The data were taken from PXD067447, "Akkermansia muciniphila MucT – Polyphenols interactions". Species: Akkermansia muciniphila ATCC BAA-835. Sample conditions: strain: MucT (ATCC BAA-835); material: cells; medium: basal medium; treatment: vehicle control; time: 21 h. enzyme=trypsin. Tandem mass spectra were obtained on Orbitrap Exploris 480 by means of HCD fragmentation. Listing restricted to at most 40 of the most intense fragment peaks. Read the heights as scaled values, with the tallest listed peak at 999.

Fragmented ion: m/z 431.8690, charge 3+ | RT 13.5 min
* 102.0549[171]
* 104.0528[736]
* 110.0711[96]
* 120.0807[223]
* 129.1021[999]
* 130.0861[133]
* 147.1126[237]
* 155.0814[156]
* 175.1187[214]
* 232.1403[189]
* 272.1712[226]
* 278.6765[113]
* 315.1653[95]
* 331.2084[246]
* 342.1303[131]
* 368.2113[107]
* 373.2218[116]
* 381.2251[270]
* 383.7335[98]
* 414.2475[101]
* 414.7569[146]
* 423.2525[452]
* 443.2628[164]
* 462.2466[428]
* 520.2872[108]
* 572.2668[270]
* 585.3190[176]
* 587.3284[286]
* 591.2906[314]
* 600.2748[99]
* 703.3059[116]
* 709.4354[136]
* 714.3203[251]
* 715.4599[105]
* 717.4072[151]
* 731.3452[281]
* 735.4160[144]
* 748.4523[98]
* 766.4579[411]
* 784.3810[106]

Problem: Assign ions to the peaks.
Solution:
104.0528,immonium M
462.2466,y4
591.2906,y5
572.2668,b6
331.2084,y3
175.1187,y1
232.1403,y2
102.0549,immonium E
703.3059,b7

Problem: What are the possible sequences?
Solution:
  KAEGEGMEMVGR (confidence 99%)

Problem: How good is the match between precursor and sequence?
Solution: The calculated value is m/z 431.8690, and the resulting error is -0.1 ppm.